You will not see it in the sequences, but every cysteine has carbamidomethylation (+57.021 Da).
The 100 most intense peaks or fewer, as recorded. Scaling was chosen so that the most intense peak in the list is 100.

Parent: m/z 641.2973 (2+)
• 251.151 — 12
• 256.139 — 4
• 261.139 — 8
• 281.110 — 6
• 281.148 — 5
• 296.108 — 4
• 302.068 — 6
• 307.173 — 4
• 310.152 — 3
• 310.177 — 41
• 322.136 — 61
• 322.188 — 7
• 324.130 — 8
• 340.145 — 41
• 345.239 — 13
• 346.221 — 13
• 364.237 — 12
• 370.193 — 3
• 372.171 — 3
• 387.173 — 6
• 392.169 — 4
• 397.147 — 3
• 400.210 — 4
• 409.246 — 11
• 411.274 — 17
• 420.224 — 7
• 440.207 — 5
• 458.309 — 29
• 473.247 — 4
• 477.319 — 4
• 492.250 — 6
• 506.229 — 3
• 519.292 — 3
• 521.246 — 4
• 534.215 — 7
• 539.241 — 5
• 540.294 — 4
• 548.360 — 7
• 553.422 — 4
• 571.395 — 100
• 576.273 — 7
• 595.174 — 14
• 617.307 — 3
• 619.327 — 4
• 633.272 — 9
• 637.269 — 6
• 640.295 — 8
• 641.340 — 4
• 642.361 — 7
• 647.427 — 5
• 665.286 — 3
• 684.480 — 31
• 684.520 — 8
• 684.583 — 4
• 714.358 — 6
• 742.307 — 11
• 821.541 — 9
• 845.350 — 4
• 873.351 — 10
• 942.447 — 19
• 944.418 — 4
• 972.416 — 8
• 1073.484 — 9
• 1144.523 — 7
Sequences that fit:
- HAMPMSSMVYK (0.99)
Modified residues: none
Calculated mass: 1280.5716 Da
Precursor error: +6.6 ppm
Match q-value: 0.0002
Stretches of unproven order: P4-M5, Y10-K11
Peak assignments: y2 310.18, b3-H2O 322.14, b3 340.15, y3 409.25, y4 540.29, internal PMSSMV 633.27, b6-H2O 637.27, y6 714.36, b7 742.31, a8 845.35, b8 873.35, y8 942.45, a9 944.42, b9 972.42, y9 1073.48, y10 1144.52

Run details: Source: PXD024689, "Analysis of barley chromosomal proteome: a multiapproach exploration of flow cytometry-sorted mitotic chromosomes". The sample was prepared from Hordeum vulgare. Digestion was done with trypsin. For these measurements the instrument was maXis.